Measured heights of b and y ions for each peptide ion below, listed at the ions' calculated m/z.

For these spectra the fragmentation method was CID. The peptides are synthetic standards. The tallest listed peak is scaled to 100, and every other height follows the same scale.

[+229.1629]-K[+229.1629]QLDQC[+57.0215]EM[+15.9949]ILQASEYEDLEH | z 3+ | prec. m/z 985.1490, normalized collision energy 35
358.247 | 1 (b2++)
398.203 | 6 (y3+)
414.789 | 3 (b3++)
472.302 | 53 (b4++)
513.230 | 7 (y4+)
536.332 | 6 (b5++)
587.428 | 4 (b1+)
616.347 | 10 (b6++)
642.273 | 6 (y5+)
667.299 | 7 (y11++)
680.868 | 46 (b7++)
715.487 | 3 (b2+)
723.841 | 1 (y12++)
754.386 | 82 (b8++)
797.359 | 13 (y13++)
805.336 | 19 (y6+)
810.928 | 90 (b9++)
828.571 | 4 (b3+)
867.470 | 88 (b10++)
931.499 | 91 (b11++)
934.379 | 12 (y7+)
943.598 | 29 (b4+)
967.018 | 43 (b12++)
1010.534 | 13 (b13++)
1021.411 | 37 (y8+)
1071.656 | 7 (b5+)
1075.055 | 18 (b14++)
1092.448 | 41 (y9+)
1156.587 | 16 (b15++)
1220.507 | 26 (y10+)
1231.687 | 3 (b6+)
1278.622 | 57 (b17++)
1333.591 | 29 (y11+)
1335.164 | 29 (b18++)
1360.729 | 7 (b7+)
1399.685 | 100 (b19++)
1446.675 | 6 (y12+)
1507.765 | 3 (b8+)
1593.710 | 3 (y13+)
1620.849 | 3 (b9+)
1733.933 | 4 (b10+)
1861.992 | 1 (b11+)

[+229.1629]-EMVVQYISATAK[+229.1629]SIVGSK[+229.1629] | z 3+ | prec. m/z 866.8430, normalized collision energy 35
310.202 | 2 (y4++)
359.213 | 36 (b1+)
376.276 | 49 (y1+)
463.308 | 15 (y2+)
490.253 | 52 (b2+)
520.329 | 61 (y3+)
589.322 | 72 (b3+)
619.398 | 72 (y4+)
624.408 | 21 (y8++)
674.932 | 30 (y9++)
688.390 | 75 (b4+)
710.450 | 21 (y10++)
732.482 | 31 (y5+)
753.966 | 69 (y11++)
810.508 | 52 (y12++)
816.449 | 100 (b5+)
819.514 | 74 (y6+)
890.508 | 36 (b12++)
892.040 | 85 (y13++)
934.024 | 38 (b13++)
956.069 | 74 (y14++)
979.512 | 36 (b6+)
990.566 | 34 (b14++)
1005.604 | 59 (y15++)
1040.100 | 74 (b15++)
1055.138 | 18 (y16++)
1068.611 | 18 (b16++)
1092.596 | 38 (b7+)
1112.127 | 26 (b17++)
1120.658 | 52 (y17++)
1176.772 | 23 (y7+)
1179.628 | 21 (b8+)
1247.809 | 11 (y8+)
1348.856 | 8 (y9+)
1351.713 | 7 (b10+)
1419.894 | 7 (y10+)
1422.750 | 2 (b11+)
1506.926 | 18 (y11+)
1620.010 | 3 (y12+)

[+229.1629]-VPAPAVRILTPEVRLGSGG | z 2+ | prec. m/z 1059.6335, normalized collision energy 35
329.239 | 13 (b1+)
390.198 | 2 (y5+)
426.291 | 1 (b2+)
436.235 | 2 (y9++)
497.328 | 5 (b3+)
543.301 | 1 (y11++)
546.299 | 3 (y6+)
573.882 | 2 (b9++)
599.843 | 1 (y12++)
624.406 | 2 (b10++)
645.368 | 100 (y7+)
665.418 | 2 (b5+)
677.894 | 1 (y13++)
727.428 | 2 (y14++)
737.453 | 6 (b12++)
762.946 | 2 (y15++)
764.487 | 5 (b6+)
774.410 | 4 (y8+)
786.987 | 4 (b13++)
811.473 | 7 (y16++)
846.991 | 3 (y17++)
865.038 | 14 (b14++)
871.463 | 31 (y9+)
895.518 | 41 (y18++)
920.588 | 9 (b7+)
921.580 | 8 (b15++)
950.091 | 7 (b16++)
972.511 | 21 (y10+)
993.607 | 10 (b17++)
1022.117 | 23 (b18++)
1033.672 | 4 (b8+)
1085.595 | 10 (y11+)
1146.756 | 10 (b9+)
1198.679 | 14 (y12+)
1247.804 | 7 (b10+)
1344.856 | 2 (b11+)
1354.780 | 2 (y13+)
1453.849 | 1 (y14+)
1473.899 | 85 (b12+)
1572.968 | 3 (b13+)
1621.938 | 2 (y16+)
1729.069 | 4 (b14+)
1790.028 | 6 (y18+)

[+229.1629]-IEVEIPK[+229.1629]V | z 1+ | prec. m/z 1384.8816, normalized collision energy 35
472.297 | 14 (b2+)
475.344 | 2 (y2+)
571.365 | 14 (b3+)
572.397 | 100 (y3+)
685.481 | 22 (y4+)
700.408 | 82 (b4+)
813.492 | 87 (b5+)
814.524 | 14 (y5+)
910.545 | 4 (b6+)
913.592 | 11 (y6+)
1042.635 | 13 (y7+)
1267.803 | 38 (b7+)